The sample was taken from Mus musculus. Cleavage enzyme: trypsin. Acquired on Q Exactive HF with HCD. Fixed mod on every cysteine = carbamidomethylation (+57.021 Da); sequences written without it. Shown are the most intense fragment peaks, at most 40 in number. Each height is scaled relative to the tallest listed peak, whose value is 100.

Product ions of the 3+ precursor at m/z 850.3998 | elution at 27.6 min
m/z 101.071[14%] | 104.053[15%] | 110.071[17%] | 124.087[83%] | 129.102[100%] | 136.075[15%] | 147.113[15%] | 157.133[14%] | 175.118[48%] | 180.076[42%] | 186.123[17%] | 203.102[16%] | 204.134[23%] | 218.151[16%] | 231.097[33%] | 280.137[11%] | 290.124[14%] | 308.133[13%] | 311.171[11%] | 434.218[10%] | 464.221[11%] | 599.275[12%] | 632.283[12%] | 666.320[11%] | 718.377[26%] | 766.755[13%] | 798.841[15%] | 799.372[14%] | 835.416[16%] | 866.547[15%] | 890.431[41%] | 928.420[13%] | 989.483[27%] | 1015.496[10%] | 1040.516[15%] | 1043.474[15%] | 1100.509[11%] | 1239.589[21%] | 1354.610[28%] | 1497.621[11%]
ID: (+42.01)-HQGVMVGMGQKDSYVGDEAQSKR
Estimated probability: 0.90
PTMs: acetylation on the N-terminus | Calculated monoisotopic mass: 2548.1799 Da | Share of listed intensity explained: 43% | Precursor neutral mass: 2548.178 Da | Order not shown by the fragments: G3-V4, M5-V6, G7-K11, S13-Y14, G16-D17, E18-K22
Explained peaks: 101.07 Imm-Q; 104.05 Imm-M; 110.07 Imm-H; 136.08 Imm-Y; 175.12 y1; 180.08 b1; 280.14 a2; 290.12 b2-H2O; 308.13 b2; 464.22 b4; 718.38 y6; 890.43 y8; 928.42 y17 2+; 989.48 y9; 1043.47 y19 2+; 1239.59 y11; 1354.61 y12